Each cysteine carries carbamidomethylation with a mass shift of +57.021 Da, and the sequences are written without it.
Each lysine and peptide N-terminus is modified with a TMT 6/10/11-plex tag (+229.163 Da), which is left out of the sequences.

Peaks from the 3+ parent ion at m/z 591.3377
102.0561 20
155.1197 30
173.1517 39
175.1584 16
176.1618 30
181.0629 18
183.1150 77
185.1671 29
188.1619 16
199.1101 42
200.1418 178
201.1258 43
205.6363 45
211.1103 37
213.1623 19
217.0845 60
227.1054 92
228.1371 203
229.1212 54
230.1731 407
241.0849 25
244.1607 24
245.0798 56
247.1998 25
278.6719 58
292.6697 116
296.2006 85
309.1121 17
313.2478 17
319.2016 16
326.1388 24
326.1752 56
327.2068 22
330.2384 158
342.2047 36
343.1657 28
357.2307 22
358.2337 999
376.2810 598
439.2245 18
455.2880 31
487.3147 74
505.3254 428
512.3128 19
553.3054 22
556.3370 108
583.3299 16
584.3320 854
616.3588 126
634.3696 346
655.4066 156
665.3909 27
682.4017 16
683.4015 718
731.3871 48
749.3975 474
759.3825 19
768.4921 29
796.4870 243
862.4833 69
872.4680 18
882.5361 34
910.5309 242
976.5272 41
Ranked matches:
#1 QPEVLNIDEEK [very strong]
Elemental formula: C72[13C]8H132N16[15N]2O26; Intensity explained: 90%; Bonds covered: 10 of 10; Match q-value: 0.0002; Protein: Small ribosomal subunit protein bS16 (rpsP, B8FRL6); Order taken from the database: none
Peak labels:
376.28,y1
505.33,y2
634.37,y3
749.40,y4
862.48,y5
976.53,y6
358.23,b1
455.29,b2
584.33,b3
683.40,b4
796.49,b5
910.53,b6
487.31,y2-H2O
244.16,y2-H2O²⁺
616.36,y3-H2O
731.39,y4-H2O
665.39,b4-H2O
330.24,a1
556.34,a3
655.41,a4
768.49,a5
882.54,a6
185.17,int. VL-CO
199.11,int. PE-CO
200.14,int. LN-CO
201.13,int. EV-CO
211.11,int. EV-H2O
213.16,int. VL
217.08,int. DE-CO
227.11,int. PE
228.14,int. LN
229.12,int. EV
245.08,int. DE
326.18,int. PEV
327.21,int. VLN
342.20,int. EVL
343.17,int. NID
553.31,int. PEVLN
102.06,E immonium
230.17,cleaved tag

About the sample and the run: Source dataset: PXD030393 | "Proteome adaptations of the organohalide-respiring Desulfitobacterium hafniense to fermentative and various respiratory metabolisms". Derived from Desulfitobacterium hafniense DCB-2. Conditions of this sample: strain: DCB-2; material: cells; extract: OFF-Gel peptide fraction; fraction: 01. Enzyme used for proteolysis: trypsin. Acquired on Orbitrap Fusion Lumos with HCD.